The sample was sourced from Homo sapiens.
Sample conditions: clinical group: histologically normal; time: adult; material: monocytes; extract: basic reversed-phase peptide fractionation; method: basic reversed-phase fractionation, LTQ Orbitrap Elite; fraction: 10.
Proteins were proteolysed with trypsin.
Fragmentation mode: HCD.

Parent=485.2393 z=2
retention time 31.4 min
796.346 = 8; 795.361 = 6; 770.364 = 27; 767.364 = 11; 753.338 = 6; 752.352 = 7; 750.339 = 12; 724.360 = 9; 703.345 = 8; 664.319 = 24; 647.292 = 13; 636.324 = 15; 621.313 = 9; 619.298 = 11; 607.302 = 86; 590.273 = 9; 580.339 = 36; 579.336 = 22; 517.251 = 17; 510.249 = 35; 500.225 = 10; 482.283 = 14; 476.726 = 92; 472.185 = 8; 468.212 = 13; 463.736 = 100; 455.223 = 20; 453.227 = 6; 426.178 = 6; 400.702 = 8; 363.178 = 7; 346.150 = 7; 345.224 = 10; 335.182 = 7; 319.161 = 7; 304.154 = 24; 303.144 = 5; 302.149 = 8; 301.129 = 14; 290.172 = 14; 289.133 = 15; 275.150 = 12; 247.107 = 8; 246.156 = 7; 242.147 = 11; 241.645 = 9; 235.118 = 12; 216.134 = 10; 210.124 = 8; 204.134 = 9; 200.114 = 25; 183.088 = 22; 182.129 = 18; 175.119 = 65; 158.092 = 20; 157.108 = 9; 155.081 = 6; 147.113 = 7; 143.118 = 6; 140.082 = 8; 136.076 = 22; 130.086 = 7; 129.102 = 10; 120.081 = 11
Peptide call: [Carbamyl]-RYPGFMR
Conf.: 99%
Runners-up: none
Modified residues: carbamylation on the N-terminus; Chemical formula: C43H64N14O10S; Calculated mass: 968.4651 Da; Precursor error: -1.0 ppm; Matched intensity: 53%; Species: Homo sapiens; Neutral mass: 968.464 Da
Annotated peaks:
796.346 = 8 = n/a; 795.361 = 6 = b6; 770.364 = 27 = y6; 767.364 = 11 = a6; 753.338 = 6 = y6-NH3; 752.352 = 7 = n/a; 750.339 = 12 = n/a; 724.360 = 9 = n/a; 703.345 = 8 = n/a; 664.319 = 24 = b5; 647.292 = 13 = b5-NH3; 636.324 = 15 = a5; 621.313 = 9 = n/a; 619.298 = 11 = n/a; 607.302 = 86 = y5; 590.273 = 9 = y5-NH3; 580.339 = 36 = n/a; 579.336 = 22 = n/a; 517.251 = 17 = b4; 510.249 = 35 = y4; 500.225 = 10 = b4-NH3; 482.283 = 14 = n/a; 476.726 = 92 = prec-NH3(2+); 472.185 = 8 = n/a; 468.212 = 13 = n/a; 463.736 = 100 = n/a; 455.223 = 20 = n/a; 453.227 = 6 = y3; 426.178 = 6 = n/a; 400.702 = 8 = n/a; 363.178 = 7 = b2; 346.150 = 7 = b2-NH3; 345.224 = 10 = n/a; 335.182 = 7 = a2; 319.161 = 7 = n/a; 304.154 = 24 = y5(2+); 303.144 = 5 = n/a; 302.149 = 8 = internal-PGF; 301.129 = 14 = n/a; 290.172 = 14 = n/a; 289.133 = 15 = y2-NH3; 275.150 = 12 = n/a; 247.107 = 8 = n/a; 246.156 = 7 = n/a; 242.147 = 11 = n/a; 241.645 = 9 = n/a; 235.118 = 12 = n/a; 216.134 = 10 = n/a; 210.124 = 8 = n/a; 204.134 = 9 = n/a; 200.114 = 25 = b1; 183.088 = 22 = n/a; 182.129 = 18 = n/a; 175.119 = 65 = y1; 158.092 = 20 = y1-NH3; 157.108 = 9 = y1-H2O; 155.081 = 6 = internal-PG; 147.113 = 7 = n/a; 143.118 = 6 = n/a; 140.082 = 8 = n/a; 136.076 = 22 = Y immonium; 130.086 = 7 = n/a; 129.102 = 10 = n/a; 120.081 = 11 = F immonium